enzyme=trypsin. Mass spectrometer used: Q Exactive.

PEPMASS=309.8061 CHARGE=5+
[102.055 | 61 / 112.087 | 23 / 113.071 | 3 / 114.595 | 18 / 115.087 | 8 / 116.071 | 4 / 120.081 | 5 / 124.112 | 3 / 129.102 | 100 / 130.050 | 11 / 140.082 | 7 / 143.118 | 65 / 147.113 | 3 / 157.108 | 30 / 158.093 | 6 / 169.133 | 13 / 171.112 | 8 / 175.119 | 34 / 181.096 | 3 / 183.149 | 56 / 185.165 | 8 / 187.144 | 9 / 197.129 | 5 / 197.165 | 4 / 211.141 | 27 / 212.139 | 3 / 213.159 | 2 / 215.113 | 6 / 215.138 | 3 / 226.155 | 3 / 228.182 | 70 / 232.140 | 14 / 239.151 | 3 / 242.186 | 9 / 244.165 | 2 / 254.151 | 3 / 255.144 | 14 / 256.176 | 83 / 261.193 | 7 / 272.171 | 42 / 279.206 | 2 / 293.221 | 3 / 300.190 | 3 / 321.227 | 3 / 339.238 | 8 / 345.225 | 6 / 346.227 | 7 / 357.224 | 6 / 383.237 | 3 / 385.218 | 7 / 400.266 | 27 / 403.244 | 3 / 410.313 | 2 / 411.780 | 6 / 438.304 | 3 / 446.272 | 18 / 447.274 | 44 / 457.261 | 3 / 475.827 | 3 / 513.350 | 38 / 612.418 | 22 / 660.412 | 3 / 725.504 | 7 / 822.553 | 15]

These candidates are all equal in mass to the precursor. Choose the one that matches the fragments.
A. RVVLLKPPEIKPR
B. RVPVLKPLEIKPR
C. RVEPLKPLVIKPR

The answer is RVEPLKPLVIKPR, option C. How many b and y ions does each candidate match? 5 for A, 5 for B and 11 for C.

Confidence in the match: high, 99%
Peak annotations:
y1 175.119
y2 272.171
y3 400.266
y4 513.350
y5 612.418
y6 725.504
y7 822.553
y7^2 411.780
y8^2 475.827
b2 256.176
b3 385.218
y1-H2O 157.108
y1-NH3 158.093
y2-NH3 255.144
y3-NH3 383.237
b2-NH3 239.151
b2-NH3^2 120.081
a2 228.182
a3 357.224
int. PLK 339.238
int. KPLV 438.304
Imm-E 102.055
Imm-R-NH3 112.087